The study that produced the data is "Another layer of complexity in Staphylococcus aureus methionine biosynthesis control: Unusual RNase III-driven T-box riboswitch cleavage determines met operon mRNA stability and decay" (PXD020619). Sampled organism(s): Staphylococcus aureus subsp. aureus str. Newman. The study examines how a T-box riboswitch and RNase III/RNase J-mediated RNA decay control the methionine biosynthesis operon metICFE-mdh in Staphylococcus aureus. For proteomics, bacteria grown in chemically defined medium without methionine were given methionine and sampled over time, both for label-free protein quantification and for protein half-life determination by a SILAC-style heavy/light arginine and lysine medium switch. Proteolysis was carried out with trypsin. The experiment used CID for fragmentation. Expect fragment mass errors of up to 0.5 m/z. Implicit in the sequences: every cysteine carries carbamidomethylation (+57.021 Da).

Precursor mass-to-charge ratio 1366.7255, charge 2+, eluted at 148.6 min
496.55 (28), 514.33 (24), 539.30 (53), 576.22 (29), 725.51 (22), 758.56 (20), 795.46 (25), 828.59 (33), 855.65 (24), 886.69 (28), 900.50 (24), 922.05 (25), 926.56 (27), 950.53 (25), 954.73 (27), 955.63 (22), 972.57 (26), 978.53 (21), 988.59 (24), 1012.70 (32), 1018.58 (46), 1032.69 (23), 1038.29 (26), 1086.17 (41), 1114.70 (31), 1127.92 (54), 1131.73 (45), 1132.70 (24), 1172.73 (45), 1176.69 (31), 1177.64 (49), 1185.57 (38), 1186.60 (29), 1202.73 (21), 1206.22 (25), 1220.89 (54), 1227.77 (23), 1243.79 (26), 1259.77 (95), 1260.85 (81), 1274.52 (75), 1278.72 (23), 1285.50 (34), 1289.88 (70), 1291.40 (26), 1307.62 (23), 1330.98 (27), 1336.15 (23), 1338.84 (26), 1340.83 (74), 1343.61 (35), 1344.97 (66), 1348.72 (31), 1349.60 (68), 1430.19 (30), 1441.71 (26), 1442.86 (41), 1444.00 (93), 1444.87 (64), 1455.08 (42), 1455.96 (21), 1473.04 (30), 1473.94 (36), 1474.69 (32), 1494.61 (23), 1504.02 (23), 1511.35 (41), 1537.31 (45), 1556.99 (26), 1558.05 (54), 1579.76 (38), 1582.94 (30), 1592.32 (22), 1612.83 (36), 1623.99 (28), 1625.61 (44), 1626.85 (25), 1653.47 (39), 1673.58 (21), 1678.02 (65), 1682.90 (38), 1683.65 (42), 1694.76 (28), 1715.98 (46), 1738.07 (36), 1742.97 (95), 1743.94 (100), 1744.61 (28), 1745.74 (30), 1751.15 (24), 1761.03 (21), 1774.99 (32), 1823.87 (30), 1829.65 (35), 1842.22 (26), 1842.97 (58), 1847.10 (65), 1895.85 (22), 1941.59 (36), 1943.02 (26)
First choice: SFINLSQTVGELAIQLMYNAPSSIK(+8)
Probability: 85%
Modified residues: a heavy SILAC label on K25 | Backbone bonds with an ion: 9 of 24 | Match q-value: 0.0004 | From protein: D-3-phosphoglycerate dehydrogenase (serA, A0A0H3KDB7) | Position in protein: 330-354 | Species: Staphylococcus aureus | Precursor neutral mass: 2731.436 Da | Residues the ladder does not order: S1-Q7, G10-E11, A13-I14, M17-A20, P21-K25
Peak assignments: 539.30: y5; 972.57: b9-H2O; 1018.58: y9; 1131.73: y10; 1132.70: y10 M+1; 1176.69: b11; 1259.77: y11; 1260.85: y11 M+1; 1289.88: b12; 1444.00: y13; 1444.87: y13 M+1; 1473.94: b14; 1556.99: y14; 1742.97: y16; 1743.94: y16 M+1; 1842.22: y17; 1943.02: y18